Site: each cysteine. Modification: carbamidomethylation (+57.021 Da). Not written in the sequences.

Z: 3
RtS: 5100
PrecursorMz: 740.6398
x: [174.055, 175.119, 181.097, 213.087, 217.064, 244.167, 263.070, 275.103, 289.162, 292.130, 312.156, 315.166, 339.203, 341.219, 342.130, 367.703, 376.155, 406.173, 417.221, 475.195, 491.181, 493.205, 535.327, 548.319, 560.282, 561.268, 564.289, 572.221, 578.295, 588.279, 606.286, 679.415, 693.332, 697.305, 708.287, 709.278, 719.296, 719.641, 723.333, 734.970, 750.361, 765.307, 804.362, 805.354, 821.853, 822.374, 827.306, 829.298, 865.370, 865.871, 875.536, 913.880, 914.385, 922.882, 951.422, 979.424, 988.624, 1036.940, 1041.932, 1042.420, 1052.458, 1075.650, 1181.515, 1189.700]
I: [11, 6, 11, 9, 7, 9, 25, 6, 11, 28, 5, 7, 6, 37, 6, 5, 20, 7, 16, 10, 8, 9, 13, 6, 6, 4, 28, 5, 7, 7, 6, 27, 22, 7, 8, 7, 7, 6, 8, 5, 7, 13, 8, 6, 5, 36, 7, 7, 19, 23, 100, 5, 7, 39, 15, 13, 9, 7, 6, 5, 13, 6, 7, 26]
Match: M(ox)DLDSINPDETEEEFQNR plus a sodium ion in place of a proton (+21.982 Da), site not determined
Assignment confidence: very likely
Protein: 5'-3' exoribonuclease 1 (XRN1, P22147) | Position in protein: 457-474 | Species: Saccharomyces cerevisiae
Fragment ions:
y1	175.119
b2	263.070
y2	289.162
b3-CH4SO	312.156
int SIN	315.166
b3	376.155
y3	417.221
b4	491.181
y4	564.289
y5	693.332
y11++	708.287
parent-NH3+++	734.970
y12++	765.307
y6-H2O	804.362
y13++	821.853
y6	822.374
y14++	865.370
y14++ isotope	865.871
y15-H2O++	913.880
y15-H2O++ isotope	914.385
y15++	922.882
y7	951.422
y16++	979.424
y17++	1036.940
y8	1052.458
y9	1181.515

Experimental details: The sample was prepared from Saccharomyces cerevisiae. Conditions of this sample: treatment: anti-FLAG pull-down (bait Xrn1-FLAG); extract: SDS-PAGE in-gel tryptic digest. Proteolysis: trypsin. The peptide ions were fragmented by HCD; the mass spectrometer was Q Exactive.